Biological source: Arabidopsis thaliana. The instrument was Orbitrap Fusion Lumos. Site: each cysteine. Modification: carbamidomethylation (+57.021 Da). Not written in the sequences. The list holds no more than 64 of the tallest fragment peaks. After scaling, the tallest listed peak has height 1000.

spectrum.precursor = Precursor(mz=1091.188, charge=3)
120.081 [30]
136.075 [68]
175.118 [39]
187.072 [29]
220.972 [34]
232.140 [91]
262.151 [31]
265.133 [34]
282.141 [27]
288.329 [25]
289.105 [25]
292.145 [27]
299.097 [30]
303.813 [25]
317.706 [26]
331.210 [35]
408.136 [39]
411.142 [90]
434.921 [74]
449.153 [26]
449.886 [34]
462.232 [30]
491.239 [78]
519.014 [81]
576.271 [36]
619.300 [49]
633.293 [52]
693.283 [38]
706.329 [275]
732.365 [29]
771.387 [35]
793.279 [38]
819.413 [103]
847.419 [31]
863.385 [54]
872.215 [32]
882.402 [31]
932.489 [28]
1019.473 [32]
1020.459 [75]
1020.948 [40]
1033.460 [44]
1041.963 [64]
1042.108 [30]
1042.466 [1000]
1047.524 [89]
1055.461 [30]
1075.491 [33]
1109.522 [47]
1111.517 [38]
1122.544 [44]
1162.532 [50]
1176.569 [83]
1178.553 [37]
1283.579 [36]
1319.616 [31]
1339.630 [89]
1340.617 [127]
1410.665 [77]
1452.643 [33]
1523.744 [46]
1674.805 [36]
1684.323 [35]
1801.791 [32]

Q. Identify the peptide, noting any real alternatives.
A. GGDFSSAAGIDIASSDPSILAYEDLISQCVGR [99%]

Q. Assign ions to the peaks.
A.
ion	m/z
immonium F	120.081
immonium Y	136.075
y1+	175.118
y2+	232.140
y3+	331.210
int YED	408.136
y4+	491.239
y5+	619.300
b8+	693.283
y6+	706.329
y7+	819.413
b10+	863.385
y8+	932.489
y9+	1047.524
b13+	1162.532
y10+	1176.569
y11+	1339.630
y11+ iso1	1340.617
y12+	1410.665
y13+	1523.744

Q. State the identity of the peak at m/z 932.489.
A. The peak at m/z 932.489 comes from y8+, that is, the last 8 residues (LISQCVGR), charge 1+.